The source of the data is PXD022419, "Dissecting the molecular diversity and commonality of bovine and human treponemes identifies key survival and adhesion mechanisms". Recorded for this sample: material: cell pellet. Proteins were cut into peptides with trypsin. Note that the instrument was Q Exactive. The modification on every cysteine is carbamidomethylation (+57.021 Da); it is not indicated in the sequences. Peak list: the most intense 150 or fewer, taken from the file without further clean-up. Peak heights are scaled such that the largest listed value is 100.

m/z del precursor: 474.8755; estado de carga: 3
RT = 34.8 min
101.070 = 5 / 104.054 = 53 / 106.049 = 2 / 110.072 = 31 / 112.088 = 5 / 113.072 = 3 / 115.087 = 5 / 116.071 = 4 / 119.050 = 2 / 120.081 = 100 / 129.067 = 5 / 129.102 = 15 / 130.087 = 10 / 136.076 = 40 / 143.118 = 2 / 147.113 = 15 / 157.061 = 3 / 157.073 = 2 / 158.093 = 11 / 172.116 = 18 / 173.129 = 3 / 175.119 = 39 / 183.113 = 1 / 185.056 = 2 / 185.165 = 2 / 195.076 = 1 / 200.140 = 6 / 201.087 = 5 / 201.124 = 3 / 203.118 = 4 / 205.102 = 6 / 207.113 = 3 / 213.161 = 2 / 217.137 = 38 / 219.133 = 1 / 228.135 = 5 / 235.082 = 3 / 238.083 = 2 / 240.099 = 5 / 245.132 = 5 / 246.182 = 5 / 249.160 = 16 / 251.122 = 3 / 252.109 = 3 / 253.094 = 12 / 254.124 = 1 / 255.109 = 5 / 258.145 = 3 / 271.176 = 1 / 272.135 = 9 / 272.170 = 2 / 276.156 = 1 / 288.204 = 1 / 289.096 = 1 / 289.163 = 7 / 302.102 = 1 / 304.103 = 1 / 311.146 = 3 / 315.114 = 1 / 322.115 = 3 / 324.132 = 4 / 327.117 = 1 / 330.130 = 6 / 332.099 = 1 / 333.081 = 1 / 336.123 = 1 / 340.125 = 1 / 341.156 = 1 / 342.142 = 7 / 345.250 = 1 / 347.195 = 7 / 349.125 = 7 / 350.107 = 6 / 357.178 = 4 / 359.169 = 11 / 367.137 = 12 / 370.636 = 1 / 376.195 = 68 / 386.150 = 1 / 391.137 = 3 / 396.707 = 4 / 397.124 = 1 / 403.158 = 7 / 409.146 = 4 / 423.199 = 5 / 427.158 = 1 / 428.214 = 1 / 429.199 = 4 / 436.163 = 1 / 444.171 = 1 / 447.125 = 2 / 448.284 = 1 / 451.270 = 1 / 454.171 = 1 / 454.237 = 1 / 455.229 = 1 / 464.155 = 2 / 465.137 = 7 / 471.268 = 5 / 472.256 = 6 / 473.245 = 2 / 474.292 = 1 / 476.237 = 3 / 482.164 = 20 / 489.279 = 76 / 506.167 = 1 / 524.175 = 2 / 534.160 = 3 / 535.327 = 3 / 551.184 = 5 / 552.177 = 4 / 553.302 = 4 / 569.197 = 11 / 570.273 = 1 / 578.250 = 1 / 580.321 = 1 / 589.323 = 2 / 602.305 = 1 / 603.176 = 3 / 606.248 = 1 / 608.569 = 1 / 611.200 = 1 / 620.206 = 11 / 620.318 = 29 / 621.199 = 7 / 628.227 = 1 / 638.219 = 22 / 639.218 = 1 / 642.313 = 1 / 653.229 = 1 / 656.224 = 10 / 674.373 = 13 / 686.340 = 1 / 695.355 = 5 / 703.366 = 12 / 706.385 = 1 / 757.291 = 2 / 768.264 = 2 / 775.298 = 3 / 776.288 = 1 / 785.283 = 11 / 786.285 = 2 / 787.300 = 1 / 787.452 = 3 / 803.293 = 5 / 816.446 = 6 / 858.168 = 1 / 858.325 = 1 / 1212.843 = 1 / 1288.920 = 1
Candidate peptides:
1. DNHDSSFMLSNR (confidence 98%)
Modifications: none; Elemental formula: C57H87N19O22S; Calculated monoisotopic mass: 1421.5994 Da; Precursor mass error: +3.7 ppm; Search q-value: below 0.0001; Protein: Malate dehydrogenase (Oxaloacetate-decarboxylating) (HMPREF9195_00503, A0AA87NTG2); Precursor neutral mass: 1421.605 Da; Order not fixed by the main ion series: D1-H3
Identified fragments:
175.12 y1
289.16 y2
376.20 y3
489.28 y4
620.32 y5
367.14 b3
482.16 b4
569.20 b5
656.22 b6
803.29 b7
158.09 y1-NH3
272.14 y2-NH3
359.17 y3-NH3
471.27 y4-H2O
472.26 y4-NH3
602.31 y5-H2O
349.13 b3-H2O
350.11 b3-NH3
464.16 b4-H2O
465.14 b4-NH3
551.18 b5-H2O
638.22 b6-H2O
785.28 b7-H2O
454.17 a4
775.30 a7
173.13 LS-CO internal
183.11 LS-H2O internal
201.12 LS internal
217.14 ML-CO internal
245.13 ML internal
252.11 NH internal
253.09 HD internal
322.12 HDS-H2O internal
340.13 HDS internal
427.16 HDSS internal
104.05 imm(M)
110.07 imm(H)
112.09 imm(R-NH3)
120.08 imm(F)
639.22 b6-H2O M+1
786.29 b7-H2O M+1